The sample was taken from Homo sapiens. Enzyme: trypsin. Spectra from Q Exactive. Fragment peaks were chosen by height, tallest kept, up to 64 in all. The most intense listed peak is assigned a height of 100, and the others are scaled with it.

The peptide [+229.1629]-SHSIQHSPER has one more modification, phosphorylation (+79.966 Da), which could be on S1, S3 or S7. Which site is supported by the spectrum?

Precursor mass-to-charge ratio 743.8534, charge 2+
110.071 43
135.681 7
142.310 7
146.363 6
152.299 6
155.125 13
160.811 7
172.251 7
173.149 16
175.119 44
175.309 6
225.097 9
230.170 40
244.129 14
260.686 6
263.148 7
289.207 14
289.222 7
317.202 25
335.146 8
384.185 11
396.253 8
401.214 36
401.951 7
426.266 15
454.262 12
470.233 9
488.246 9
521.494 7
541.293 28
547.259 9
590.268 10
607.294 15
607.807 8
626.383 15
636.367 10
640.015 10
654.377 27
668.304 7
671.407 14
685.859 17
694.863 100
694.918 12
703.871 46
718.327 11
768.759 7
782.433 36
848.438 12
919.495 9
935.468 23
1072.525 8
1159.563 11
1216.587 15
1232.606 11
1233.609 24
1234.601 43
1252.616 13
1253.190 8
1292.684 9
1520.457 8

Answer: S7 ([+229.1629]-SHSIQHS[+79.9663]PER). Judged by b3 at 541.293, b4 at 654.377 and b5 at 782.433, the fit is to S7 and not to S3. b3 at 541.293, b4 at 654.377 and b5 at 782.433 will fit S7 but will not fit S1.

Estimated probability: 99%
Peak annotations:
- 175.119: y1
- 401.214: y3
- 317.202: b1
- 454.262: b2
- 541.293: b3
- 654.377: b4
- 782.433: b5
- 919.495: b6
- 384.185: y3-NH3
- 470.233: y4-H3PO4
- 607.294: y5-H3PO4
- 848.438: y7-H3PO4
- 935.468: y8-H3PO4
- 1072.525: y9-H3PO4
- 636.367: b4-H2O
- 607.807: b9-H3PO4++
- 289.207: a1
- 426.266: a2
- 626.383: a4
- 694.863: parent-H3PO4++
- 225.097: int HS
- 110.071: imm H
- 230.170: whole tag